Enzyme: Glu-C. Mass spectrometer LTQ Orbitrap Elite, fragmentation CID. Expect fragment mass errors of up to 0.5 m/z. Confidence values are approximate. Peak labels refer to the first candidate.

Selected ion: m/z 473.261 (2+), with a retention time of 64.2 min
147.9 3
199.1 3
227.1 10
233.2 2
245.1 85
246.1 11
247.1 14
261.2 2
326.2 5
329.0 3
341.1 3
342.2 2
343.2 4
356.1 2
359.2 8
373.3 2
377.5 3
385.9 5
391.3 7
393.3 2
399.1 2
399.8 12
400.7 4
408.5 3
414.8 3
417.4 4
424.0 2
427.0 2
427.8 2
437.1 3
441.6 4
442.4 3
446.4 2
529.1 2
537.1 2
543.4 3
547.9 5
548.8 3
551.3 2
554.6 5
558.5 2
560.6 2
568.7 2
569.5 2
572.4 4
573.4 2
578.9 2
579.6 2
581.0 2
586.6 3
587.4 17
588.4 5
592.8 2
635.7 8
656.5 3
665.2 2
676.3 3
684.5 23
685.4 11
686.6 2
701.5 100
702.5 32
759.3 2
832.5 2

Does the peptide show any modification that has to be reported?
No, nothing to report.

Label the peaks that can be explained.
m/z 245.1: y2 +PE
m/z 359.2: y3 +N
m/z 685.4: y6 +RGL
m/z 832.5: y7 +F
m/z 261.2: b2 +IF
m/z 417.4: b3 +R
m/z 587.4: b5 +GL
m/z 701.5: b6 +N
m/z 399.8: b7++ +P
m/z 227.1: y2-H2O
m/z 569.5: b5-H2O
m/z 684.5: b6-NH3
m/z 233.2: a2
m/z 446.4: a4
m/z 588.4: b5 isotope
m/z 702.5: b6 isotope

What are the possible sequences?
IFRGLNPE (prob. 0.99)

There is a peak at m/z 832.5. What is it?
m/z 832.5, ion y7, the last 7 residues (FRGLNPE), charge 1+.

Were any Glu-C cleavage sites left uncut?
The peptide contains none.